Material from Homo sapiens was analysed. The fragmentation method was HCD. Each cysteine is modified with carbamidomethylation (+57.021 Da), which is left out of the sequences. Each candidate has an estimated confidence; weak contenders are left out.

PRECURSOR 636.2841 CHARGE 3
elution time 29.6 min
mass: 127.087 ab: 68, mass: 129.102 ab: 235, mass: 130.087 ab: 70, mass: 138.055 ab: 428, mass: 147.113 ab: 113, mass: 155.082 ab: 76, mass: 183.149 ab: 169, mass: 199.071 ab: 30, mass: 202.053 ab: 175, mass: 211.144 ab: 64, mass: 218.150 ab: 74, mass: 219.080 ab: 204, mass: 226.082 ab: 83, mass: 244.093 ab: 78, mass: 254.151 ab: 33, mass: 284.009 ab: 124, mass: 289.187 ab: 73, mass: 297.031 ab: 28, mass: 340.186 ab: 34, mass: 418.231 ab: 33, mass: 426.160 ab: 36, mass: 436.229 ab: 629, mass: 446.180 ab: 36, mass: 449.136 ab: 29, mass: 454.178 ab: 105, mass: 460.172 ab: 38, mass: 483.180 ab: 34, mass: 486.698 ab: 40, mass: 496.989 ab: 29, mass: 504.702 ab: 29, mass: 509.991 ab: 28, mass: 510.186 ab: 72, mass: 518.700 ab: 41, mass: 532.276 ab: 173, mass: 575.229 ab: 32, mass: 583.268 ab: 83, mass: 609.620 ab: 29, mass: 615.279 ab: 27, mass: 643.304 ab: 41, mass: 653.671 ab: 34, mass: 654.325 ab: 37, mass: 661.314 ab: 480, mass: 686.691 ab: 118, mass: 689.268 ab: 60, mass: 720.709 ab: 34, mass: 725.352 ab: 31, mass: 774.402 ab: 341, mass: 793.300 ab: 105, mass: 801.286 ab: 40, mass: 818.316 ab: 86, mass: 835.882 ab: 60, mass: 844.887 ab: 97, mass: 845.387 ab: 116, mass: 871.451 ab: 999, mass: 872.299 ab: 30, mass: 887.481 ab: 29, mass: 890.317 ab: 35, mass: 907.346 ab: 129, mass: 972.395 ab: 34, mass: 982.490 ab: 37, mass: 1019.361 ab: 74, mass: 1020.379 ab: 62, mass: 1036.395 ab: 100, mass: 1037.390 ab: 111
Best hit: AM[+15.9949]DDKSENEPIENEAAK (confidence 0.99)
Theoretical neutral mass: 1905.8262 Da
Precursor error: +2.2 ppm
Backbone bonds with an ion: 12 of 16
Precursor neutral mass: 1905.830 Da
Residues whose order the peaks leave open: A1-M2, K5-E7
Peak assignments: y8 871.45, y8^2+ 436.23, y6 661.31, y7 774.40, y1-H2O 129.10, b2 219.08, y5 532.28, int PI-CO 183.15, b8 907.35, y15^2+ iso1 845.39, y1 147.11, b9 iso1 1037.39, b7 793.30, b8^2+ 454.18, b9 1036.40, y15^2+ 844.89, int EN-H2O 226.08, int EN 244.09, b2-CH4SO 155.08, b9-NH3 1019.36, y2 218.15, y3 289.19, b9-NH3^2+ 510.19, y1-NH3 130.09, int PI 211.14, y15-H2O^2+ 835.88, b9^2+ 518.70, y6-H2O 643.30, int SENE 460.17, y9-H2O 982.49, b8-NH3 890.32, int EPI 340.19, b9-CH4SO 972.40, y4 418.23, b4 449.14